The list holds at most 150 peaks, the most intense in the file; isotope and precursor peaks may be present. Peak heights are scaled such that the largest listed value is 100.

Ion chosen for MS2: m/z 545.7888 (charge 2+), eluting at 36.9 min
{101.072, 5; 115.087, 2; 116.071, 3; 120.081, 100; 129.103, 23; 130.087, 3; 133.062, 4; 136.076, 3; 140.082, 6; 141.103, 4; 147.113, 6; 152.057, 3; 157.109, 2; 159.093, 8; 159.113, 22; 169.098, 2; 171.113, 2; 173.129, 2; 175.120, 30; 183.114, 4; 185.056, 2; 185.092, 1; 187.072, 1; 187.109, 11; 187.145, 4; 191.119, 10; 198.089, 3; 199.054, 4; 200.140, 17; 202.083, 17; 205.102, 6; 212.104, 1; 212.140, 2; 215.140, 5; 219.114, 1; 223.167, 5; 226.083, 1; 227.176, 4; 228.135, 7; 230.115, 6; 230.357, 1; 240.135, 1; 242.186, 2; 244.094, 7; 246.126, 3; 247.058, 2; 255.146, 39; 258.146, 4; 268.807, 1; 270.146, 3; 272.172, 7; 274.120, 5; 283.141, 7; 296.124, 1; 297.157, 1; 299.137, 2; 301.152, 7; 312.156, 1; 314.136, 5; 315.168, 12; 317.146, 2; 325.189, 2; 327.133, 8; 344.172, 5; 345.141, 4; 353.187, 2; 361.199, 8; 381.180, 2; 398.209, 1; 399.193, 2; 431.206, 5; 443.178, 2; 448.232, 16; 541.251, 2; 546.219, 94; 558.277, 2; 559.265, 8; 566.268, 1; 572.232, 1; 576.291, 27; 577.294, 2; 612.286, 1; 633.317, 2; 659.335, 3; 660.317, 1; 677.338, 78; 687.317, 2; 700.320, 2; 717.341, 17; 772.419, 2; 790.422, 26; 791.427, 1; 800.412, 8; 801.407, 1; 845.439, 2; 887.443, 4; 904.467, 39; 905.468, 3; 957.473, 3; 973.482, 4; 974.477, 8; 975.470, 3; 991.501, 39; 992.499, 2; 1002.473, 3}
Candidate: VSNLTQSWR, 99%
Modifications: none | Calculated monoisotopic mass: 1089.5567 Da | Matched intensity: 51% | Protein match: Transcription elongation factor GreA (greA, A0AA87NKW6) | Neutral mass: 1089.563 Da | Order not shown by the fragments: none
Assignments: 101.072: imm. Q, 157.109: y1-H2O, 159.093: imm. W, 159.113: a2, 169.098: b2-H2O, 175.120: y1, 187.109: b2, 187.145: int LT-CO, 200.140: int NL-CO, 202.083: int SN, 212.104: int TQ-H2O, 215.140: int LT, 228.135: int NL, 230.115: int TQ, 246.126: int SW-CO, 274.120: int SW, 283.141: b3-H2O, 297.157: int SNL-H2O, 299.137: int TQS-H2O, 301.152: b3, 315.168: int SNL, 317.146: int TQS, 344.172: y2-NH3, 361.199: y2, 431.206: y3-NH3, 448.232: y3, 558.277: y4-H2O, 559.265: y4-NH3, 576.291: y4, 577.294: y4 isotope, 659.335: y5-H2O, 660.317: y5-NH3, 677.338: y5, 772.419: y6-H2O, 790.422: y6, 791.427: y6 isotope, 887.443: y7-NH3, 904.467: y7, 905.468: y7 isotope, 973.482: y8-H2O, 974.477: y8-NH3, 991.501: y8, 992.499: y8 isotope

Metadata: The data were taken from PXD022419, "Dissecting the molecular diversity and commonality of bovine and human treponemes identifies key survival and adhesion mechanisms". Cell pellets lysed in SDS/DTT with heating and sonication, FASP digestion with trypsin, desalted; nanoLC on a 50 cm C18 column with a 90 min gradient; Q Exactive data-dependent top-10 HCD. Sample details: organism: Treponema sp. T19; material: cell pellet. The peptides result from digestion with trypsin. For these measurements the instrument was Q Exactive.